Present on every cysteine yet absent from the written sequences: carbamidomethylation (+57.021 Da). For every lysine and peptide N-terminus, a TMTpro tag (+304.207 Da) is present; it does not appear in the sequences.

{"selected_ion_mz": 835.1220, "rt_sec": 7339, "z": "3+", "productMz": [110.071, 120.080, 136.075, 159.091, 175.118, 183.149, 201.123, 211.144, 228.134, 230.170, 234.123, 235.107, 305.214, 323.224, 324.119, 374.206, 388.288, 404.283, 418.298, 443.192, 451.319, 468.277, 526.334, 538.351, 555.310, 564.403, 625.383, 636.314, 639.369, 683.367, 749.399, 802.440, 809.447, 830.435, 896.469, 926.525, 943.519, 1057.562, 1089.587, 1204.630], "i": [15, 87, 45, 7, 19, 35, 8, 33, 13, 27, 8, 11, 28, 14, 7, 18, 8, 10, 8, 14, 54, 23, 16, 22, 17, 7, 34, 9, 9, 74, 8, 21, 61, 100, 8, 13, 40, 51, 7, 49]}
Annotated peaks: {"451.319": "y1 +K", "538.351": "y2 +S", "625.383": "y3 +S", "926.525": "y5 +VW(+15.99)", "1089.587": "y6 +Y", "468.277": "b1 +Y", "555.310": "b2 +S", "683.367": "b3 +Q", "830.435": "b4 +F", "943.519": "b5 +I", "1057.562": "b6 +N", "1204.630": "b7 +F", "809.447": "y4-H2O", "802.440": "a4", "183.149": "internal PI-CO", "211.144": "internal PI", "228.134": "internal IN", "374.206": "internal PIY", "120.080": "F immonium", "136.075": "Y immonium", "159.091": "W immonium", "305.214": "whole tag"}
Best match: YSQFINFPIYVW(+15.99)SSK
Assignment confidence: 0.75
Competing matches: none in contention

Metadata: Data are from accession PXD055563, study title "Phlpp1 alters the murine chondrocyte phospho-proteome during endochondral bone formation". Material from Mus musculus was analysed. Cleavage enzyme: trypsin. Data were collected on Orbitrap Fusion Lumos.